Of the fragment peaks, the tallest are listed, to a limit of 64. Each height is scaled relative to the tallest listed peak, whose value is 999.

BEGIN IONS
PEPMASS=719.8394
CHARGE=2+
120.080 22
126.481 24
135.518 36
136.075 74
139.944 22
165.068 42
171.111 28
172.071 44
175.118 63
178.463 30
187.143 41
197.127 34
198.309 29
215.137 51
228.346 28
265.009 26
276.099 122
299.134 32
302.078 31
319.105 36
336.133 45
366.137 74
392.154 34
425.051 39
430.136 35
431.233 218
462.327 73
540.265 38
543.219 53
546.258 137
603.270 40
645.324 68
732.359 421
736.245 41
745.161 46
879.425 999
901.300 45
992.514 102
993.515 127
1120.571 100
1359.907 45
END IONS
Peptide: GNM(ox)QLFSVDQQR (99%)
Chemical formula: C59H95N19O21S
Intensity explained: 72%
Backbone bonds with an ion: 9 of 11
Residues whose order the peaks leave open: G1-N2
Interpreted peaks: 120.080 -> imm(F) | 172.071 -> b2 | 175.118 -> y1 | 276.099 -> internal M(ox)Q | 302.078 -> b3-NH3 | 319.105 -> b3 | 430.136 -> b4-NH3 | 431.233 -> y3 | 543.219 -> b5-NH3 | 546.258 -> y4 | 645.324 -> y5 | 732.359 -> y6 | 879.425 -> y7 | 992.514 -> y8 | 993.515 -> y8+i | 1120.571 -> y9

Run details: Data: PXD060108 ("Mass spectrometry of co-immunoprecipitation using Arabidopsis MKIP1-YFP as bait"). The sample was prepared from Arabidopsis thaliana. Soluble leaf proteins immunoprecipitated with anti-YFP µMACS beads; TCA precipitation, microwave trypsin digestion, optional Phoenix cleanup; nanoAcquity C18 90-min gradient, Q Exactive DDA top12 HCD; MaxQuant. Sample details: strain: Col-0; extract: anti-YFP co-immunoprecipitate. Digestion protease: trypsin. For these measurements the instrument was Q Exactive. Note that fragments of known charge are reported as if singly charged.